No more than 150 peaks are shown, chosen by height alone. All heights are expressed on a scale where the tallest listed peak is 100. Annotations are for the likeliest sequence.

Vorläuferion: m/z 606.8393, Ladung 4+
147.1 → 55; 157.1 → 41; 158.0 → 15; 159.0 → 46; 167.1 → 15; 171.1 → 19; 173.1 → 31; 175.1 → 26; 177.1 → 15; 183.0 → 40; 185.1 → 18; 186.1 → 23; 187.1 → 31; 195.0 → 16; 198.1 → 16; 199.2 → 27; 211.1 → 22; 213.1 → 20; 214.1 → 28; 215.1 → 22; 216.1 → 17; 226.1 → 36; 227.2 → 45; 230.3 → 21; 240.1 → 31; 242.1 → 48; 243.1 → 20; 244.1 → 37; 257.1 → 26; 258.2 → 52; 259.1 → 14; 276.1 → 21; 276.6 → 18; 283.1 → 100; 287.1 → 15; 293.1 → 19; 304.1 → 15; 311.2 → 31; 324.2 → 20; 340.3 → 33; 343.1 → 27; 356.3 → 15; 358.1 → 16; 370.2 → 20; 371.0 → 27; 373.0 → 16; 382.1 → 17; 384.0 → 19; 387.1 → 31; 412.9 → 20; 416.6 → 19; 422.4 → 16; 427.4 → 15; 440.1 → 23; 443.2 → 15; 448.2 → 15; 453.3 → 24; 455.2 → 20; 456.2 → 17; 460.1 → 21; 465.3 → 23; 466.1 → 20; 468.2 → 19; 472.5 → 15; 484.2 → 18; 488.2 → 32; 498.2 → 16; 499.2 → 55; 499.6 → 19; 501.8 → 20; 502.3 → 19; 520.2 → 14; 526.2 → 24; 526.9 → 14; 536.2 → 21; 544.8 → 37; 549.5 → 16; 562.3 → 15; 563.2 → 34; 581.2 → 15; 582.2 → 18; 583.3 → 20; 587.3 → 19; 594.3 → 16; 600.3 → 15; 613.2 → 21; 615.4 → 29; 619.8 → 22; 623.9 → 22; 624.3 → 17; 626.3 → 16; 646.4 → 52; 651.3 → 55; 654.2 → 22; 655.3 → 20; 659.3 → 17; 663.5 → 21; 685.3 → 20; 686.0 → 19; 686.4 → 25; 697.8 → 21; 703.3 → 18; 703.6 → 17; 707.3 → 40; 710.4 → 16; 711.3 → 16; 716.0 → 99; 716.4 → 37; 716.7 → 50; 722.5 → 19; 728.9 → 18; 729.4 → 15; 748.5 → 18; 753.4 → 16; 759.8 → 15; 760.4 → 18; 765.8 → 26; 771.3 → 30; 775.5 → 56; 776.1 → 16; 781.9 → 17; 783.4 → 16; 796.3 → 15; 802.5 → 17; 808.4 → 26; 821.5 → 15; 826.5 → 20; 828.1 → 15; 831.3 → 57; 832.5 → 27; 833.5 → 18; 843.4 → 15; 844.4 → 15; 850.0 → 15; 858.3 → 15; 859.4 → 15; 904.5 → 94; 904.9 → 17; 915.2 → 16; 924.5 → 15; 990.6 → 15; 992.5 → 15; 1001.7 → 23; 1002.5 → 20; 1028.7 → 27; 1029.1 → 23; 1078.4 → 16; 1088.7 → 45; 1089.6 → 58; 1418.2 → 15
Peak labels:
- 147.1: y1 +K
- 276.1: y2 +E
- 703.3: y6
- 831.3: y7 +K
- 1001.7: y9 +GI
- 1088.7: y10 +S
- 544.8: y10²⁺
- 594.3: y11²⁺ +V
- 651.3: y12²⁺ +N
- 716.0: y13²⁺ +E
- 858.3: y16²⁺ +DAV
- 242.1: b2 +IK
- 370.2: b3 +K
- 412.9: b7²⁺
- 214.1: a2
- 832.5: y7 iso1
Assignment: IKKPLEDAVENVSGIKDAIQEK
Posterior probability: 0.99
Mods: none; Formula: C106H182N28O36; Error: +0.4 ppm; Cleavages seen: 13 of 21; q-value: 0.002; Neutral mass: 2423.328 Da

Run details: Sample species: Mus musculus. Digestion enzyme: trypsin. Low-resolution MS/MS; allow 0.5 m/z on fragment masses.